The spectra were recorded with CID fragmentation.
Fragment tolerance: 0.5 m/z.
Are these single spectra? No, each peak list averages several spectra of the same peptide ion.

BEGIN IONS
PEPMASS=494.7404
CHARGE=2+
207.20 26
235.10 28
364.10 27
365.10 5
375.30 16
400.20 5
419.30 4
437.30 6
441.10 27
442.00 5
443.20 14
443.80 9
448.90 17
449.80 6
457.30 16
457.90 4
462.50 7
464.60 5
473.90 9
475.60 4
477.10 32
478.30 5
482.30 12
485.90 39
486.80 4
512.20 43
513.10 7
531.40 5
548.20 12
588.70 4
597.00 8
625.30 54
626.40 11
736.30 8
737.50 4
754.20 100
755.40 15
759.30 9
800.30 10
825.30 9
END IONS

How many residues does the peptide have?
A total of 9 residues.

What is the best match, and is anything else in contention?
YAEIADHLG [99%]

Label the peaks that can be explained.
y4 at 441.10, y5 at 512.20, y6 at 625.30, y7 at 754.20, y8 at 825.30, b2 at 235.10, b3 at 364.10, b4 at 477.10, b5 at 548.20, b7 at 800.30, b8++ at 457.30, y7-H2O at 736.30, a2 at 207.20, prec-H2O++ at 485.90, b3 13C at 365.10, y4 13C at 442.00, b4 13C at 478.30, y5 13C at 513.10, y6 13C at 626.40

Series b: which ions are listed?
b2, b3, b4, b5, b7 and b8.